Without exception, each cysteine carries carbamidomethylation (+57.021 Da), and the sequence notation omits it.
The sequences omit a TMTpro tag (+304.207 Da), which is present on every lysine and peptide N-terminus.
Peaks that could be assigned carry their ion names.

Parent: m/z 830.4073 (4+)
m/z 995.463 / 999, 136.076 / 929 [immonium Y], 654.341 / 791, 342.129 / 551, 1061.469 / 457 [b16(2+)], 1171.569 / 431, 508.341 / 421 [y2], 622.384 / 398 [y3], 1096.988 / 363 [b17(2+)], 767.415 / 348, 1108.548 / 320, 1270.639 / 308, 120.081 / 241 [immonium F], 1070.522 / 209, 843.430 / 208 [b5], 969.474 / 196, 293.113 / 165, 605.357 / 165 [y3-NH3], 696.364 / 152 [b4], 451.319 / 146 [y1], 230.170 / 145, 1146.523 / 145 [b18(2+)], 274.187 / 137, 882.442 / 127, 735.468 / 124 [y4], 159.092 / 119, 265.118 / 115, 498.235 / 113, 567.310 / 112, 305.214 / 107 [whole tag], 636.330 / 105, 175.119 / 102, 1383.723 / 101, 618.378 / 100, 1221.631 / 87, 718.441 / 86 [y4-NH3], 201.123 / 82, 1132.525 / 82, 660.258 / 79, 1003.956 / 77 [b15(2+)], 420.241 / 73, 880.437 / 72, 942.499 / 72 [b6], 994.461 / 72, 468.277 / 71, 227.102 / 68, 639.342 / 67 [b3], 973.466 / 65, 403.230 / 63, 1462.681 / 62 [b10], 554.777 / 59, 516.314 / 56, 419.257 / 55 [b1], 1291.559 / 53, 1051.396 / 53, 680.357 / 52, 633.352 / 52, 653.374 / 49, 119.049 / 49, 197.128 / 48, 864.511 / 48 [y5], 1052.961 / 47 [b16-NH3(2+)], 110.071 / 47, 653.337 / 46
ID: NGYGFVEFEDSRDADDAVYELNGK
Reliability: very high, 99%
Not ruled out: none
Mods: only the fixed ones | Calculated monoisotopic mass: 3317.5974 Da | Precursor mass error: +0.8 ppm | Share of listed intensity explained: 39% | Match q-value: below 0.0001 | Protein match: Serine/arginine-rich splicing factor 6 (SRSF6, Q13247) | Protein positions: 35-58 | Observed mass: 3317.600 Da | Order not fixed by the main ion series: G2-Y3, E7-D10, S11-D15

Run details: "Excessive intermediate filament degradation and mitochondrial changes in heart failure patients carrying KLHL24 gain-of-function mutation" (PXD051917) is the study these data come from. The material is from Homo sapiens. The digest was prepared with trypsin. Precursors were fragmented using HCD; instrument: Orbitrap Exploris 480.